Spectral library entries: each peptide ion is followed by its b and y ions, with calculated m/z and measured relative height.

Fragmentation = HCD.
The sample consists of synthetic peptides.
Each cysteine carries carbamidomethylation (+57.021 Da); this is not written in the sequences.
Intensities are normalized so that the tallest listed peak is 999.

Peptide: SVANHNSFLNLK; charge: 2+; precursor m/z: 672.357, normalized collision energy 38
[147.113, 999] = y1+
[187.108, 959] = b2+
[258.145, 190] = b3+
[260.197, 599] = y2+
[355.664, 40] = b7++
[372.188, 50] = b4+
[374.240, 420] = y3+
[486.767, 170] = y8++
[487.324, 170] = y4+
[509.247, 320] = b5+
[543.788, 60] = y9++
[623.290, 290] = b6+
[634.392, 130] = y5+
[710.322, 310] = b7+
[721.424, 220] = y6+
[835.467, 360] = y7+
[857.390, 440] = b8+
[970.474, 200] = b9+
[972.526, 190] = y8+
[1084.517, 180] = b10+
[1086.569, 70] = y9+
[1157.606, 80] = y10+

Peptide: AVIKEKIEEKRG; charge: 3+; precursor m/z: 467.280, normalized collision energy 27
[171.113, 180] = b2+
[245.143, 20] = y4++
[284.197, 20] = b3+
[309.664, 10] = y5++
[360.235, 70] = y3+
[366.206, 60] = y6++
[391.760, 30] = b7++
[430.253, 40] = y7++
[456.282, 10] = b8++
[489.278, 80] = y4+
[494.775, 150] = y8++
[541.334, 30] = b5+
[558.822, 559] = y9++
[615.364, 999] = y10++
[618.321, 150] = y5+
[664.898, 80] = y11++
[669.429, 30] = b6+
[731.405, 70] = y6+
[859.500, 40] = y7+
[988.542, 60] = y8+

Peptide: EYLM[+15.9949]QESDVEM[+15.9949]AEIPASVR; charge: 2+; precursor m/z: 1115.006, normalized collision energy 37
[175.119, 150] = y1+
[274.187, 40] = y2+
[293.113, 150] = b2+
[361.219, 60] = y3+
[406.197, 70] = b3+
[432.257, 30] = y4+
[529.309, 999] = y5+
[553.233, 20] = b4+
[642.393, 240] = y6+
[771.436, 70] = y7+
[842.473, 120] = y8+
[989.508, 40] = y9+
[1118.551, 50] = y10+
[1217.620, 30] = y11+
[1419.678, 40] = y13+
[1548.721, 30] = y14+

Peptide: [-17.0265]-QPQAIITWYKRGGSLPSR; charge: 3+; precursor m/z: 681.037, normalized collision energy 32
[175.119, 40] = y1+
[209.092, 50] = b2+
[337.151, 709] = b3+
[359.204, 20] = y3+
[408.188, 380] = b4+
[415.236, 20] = y8++
[479.283, 40] = y9++
[521.272, 80] = b5+
[560.815, 100] = y10++
[634.356, 10] = b6+
[653.854, 150] = y11++
[673.363, 30] = y7+
[704.378, 519] = y12++
[735.404, 10] = b7+
[760.920, 999] = y13++
[817.462, 370] = y14++
[852.981, 200] = y15++
[917.010, 60] = y16++

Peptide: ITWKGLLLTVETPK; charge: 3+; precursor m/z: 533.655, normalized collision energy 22
[215.139, 290] = b2+
[244.166, 70] = y2+
[287.166, 90] = y5++
[337.690, 330] = y6++
[345.213, 70] = y3+
[350.213, 20] = b6++
[394.232, 240] = y7++
[406.755, 190] = b7++
[450.774, 20] = y8++
[463.297, 200] = b8++
[474.256, 310] = y4+
[513.821, 150] = b9++
[529.313, 20] = b4+
[573.324, 450] = y5+
[586.335, 10] = b5+
[599.874, 30] = y11++
[627.876, 10] = b11++
[674.372, 999] = y6+
[692.914, 509] = y12++
[699.419, 190] = b6+
[743.437, 390] = y13++
[787.456, 210] = y7+
[812.503, 599] = b7+
[900.540, 20] = y8+
[925.587, 150] = b8+
[1026.635, 40] = b9+
[1070.646, 20] = y10+

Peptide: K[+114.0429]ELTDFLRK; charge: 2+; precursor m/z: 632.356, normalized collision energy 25
[147.113, 130] = y1+
[303.214, 140] = y2+
[372.188, 350] = b2+
[485.272, 310] = b3+
[559.304, 280] = b8++
[563.366, 350] = y4+
[678.393, 250] = y5+
[701.346, 290] = b5+
[779.441, 480] = y6+
[892.525, 999] = y7+
[1021.568, 200] = y8+
[1117.600, 120] = b8+

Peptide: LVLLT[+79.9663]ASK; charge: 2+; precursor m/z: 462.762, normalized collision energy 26
[147.113, 30] = y1+
[213.160, 470] = b2+
[234.145, 20] = y2+
[305.182, 70] = y3+
[326.244, 50] = b3+
[356.686, 80] = y6++
[406.220, 20] = y7++
[486.196, 40] = y4+
[599.280, 120] = y5+
[712.364, 999] = y6+
[811.432, 170] = y7+

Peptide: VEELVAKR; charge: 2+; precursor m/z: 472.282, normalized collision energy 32
[175.119, 390] = y1+
[229.118, 579] = b2+
[237.163, 10] = y4++
[293.705, 50] = y5++
[303.214, 70] = y2+
[358.161, 250] = b3+
[358.227, 90] = y6++
[374.251, 320] = y3+
[422.748, 150] = y7++
[471.245, 60] = b4+
[473.319, 509] = y4+
[586.404, 450] = y5+
[715.446, 999] = y6+
[844.489, 500] = y7+

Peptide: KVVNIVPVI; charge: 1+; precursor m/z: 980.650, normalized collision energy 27
[327.239, 50] = b3+
[328.223, 70] = y3+
[441.282, 40] = b4+
[554.366, 210] = b5+
[653.434, 999] = b6+
[750.487, 40] = b7+
[849.556, 80] = b8+

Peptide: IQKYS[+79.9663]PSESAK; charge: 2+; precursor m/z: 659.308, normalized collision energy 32
[147.113, 300] = y1+
[218.150, 110] = y2+
[242.150, 669] = b2+
[305.182, 240] = y3+
[370.245, 70] = b3+
[434.225, 80] = y4+
[521.257, 70] = y5+
[533.308, 210] = b4+
[538.737, 529] = y9++
[602.766, 100] = y10++
[618.309, 999] = y6+
[785.308, 220] = y7+
[948.371, 330] = y8+
[1076.466, 669] = y9+

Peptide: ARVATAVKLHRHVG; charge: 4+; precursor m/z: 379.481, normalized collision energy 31
[175.108, 60] = y2+
[199.629, 30] = b4++
[228.146, 589] = b2+
[250.153, 80] = b5++
[303.167, 200] = y5++
[312.167, 160] = y3+
[315.863, 70] = y8+++
[327.214, 859] = b3+
[339.542, 100] = y9+++
[359.709, 260] = y6++
[398.251, 989] = b4+
[399.253, 200] = b8++
[401.919, 50] = b11+++
[423.756, 999] = y7++
[447.606, 310] = b12+++
[468.268, 480] = y4+
[473.291, 789] = y8++
[481.960, 80] = y13+++
[499.299, 390] = b5+
[508.809, 839] = y9++
[524.325, 50] = b10++
[559.333, 450] = y10++
[570.336, 410] = b6+
[594.852, 80] = y11++
[605.327, 769] = y5+
[669.404, 80] = b7+
[718.411, 719] = y6+
[846.506, 260] = y7+

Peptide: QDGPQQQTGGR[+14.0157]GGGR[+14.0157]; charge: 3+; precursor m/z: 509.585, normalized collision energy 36
[189.135, 50] = y1+
[244.093, 90] = b2+
[294.172, 20] = y6++
[301.114, 20] = b3+
[303.178, 40] = y3+
[322.683, 210] = y7++
[360.199, 140] = y4+
[373.207, 390] = y8++
[398.167, 70] = b4+
[437.236, 619] = y9++
[501.265, 779] = y10++
[565.295, 300] = y11++
[613.821, 340] = y12++
[642.332, 999] = y13++
[669.811, 20] = b14++
[699.845, 200] = y14++

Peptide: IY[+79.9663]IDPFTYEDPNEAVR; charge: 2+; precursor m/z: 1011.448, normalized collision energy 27
[175.119, 70] = y1+
[274.187, 30] = y2+
[345.224, 80] = y3+
[357.121, 719] = b2+
[470.205, 330] = b3+
[474.267, 20] = y4+
[585.232, 999] = b4+
[588.310, 10] = y5+
[670.810, 10] = y11++
[682.285, 40] = b5+
[685.363, 589] = y6+
[719.336, 280] = y12++
[776.849, 60] = y13++
[800.390, 270] = y7+
[829.353, 130] = b6+
[833.391, 30] = y14++
[929.432, 320] = y8+
[930.401, 190] = b7+
[954.906, 30] = y15++
[1092.496, 529] = y9+
[1093.464, 240] = b8+
[1193.543, 350] = y10+
[1222.507, 70] = b9+
[1337.534, 90] = b10+
[1340.612, 80] = y11+
[1437.664, 789] = y12+
[1552.691, 220] = y13+
[1665.776, 80] = y14+

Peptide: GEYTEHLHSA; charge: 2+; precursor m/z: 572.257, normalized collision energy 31
[177.087, 430] = y2+
[187.071, 729] = b2+
[282.648, 60] = y5++
[314.146, 779] = y3+
[350.135, 240] = b3+
[397.693, 210] = y7++
[427.230, 250] = y4+
[451.182, 130] = b4+
[479.225, 569] = y8++
[484.217, 220] = b8++
[527.733, 260] = b9++
[543.746, 60] = y9++
[564.289, 509] = y5+
[693.331, 440] = y6+
[717.284, 130] = b6+
[794.379, 999] = y7+
[830.368, 250] = b7+
[957.442, 749] = y8+
[967.427, 120] = b8+